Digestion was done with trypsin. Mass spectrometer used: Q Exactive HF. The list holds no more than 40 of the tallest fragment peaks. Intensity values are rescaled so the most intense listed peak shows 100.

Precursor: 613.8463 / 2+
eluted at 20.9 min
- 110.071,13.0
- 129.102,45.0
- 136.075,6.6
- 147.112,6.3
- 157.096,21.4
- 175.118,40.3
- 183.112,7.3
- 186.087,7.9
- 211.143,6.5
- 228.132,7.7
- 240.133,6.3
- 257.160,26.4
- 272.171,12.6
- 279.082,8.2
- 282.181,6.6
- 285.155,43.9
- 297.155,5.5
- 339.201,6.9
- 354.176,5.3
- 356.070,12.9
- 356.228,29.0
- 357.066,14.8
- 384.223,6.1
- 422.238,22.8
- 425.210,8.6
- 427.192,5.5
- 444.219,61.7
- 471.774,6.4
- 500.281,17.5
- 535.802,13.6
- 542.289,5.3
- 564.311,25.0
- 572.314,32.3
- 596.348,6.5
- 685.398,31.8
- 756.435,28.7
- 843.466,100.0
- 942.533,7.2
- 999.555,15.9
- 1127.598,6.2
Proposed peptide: VGAGVSAIKPGDR
Probability correct: 99%
Modifications: none
Molecular formula: C52H91N17O17
Bonds covered: 10 of 12
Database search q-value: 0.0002
Observed mass: 1225.678 Da
Order taken from the database: P10-D12
Labelled peaks: y1 = 175.118, y4 = 444.219, y5 = 572.314, y6 = 685.398, y7 = 756.435, y8 = 843.466, y8++ = 422.238, y9 = 942.533, y9++ = 471.774, y10 = 999.555, y10++ = 500.281, y11++ = 535.802, y12++ = 564.311, b2 = 157.096, b3 = 228.132, b4 = 285.155, b5 = 384.223, b7 = 542.289, y4-NH3 = 427.192, a2 = 129.102, a4 = 257.160, a5 = 356.228, int(GAG) = 186.087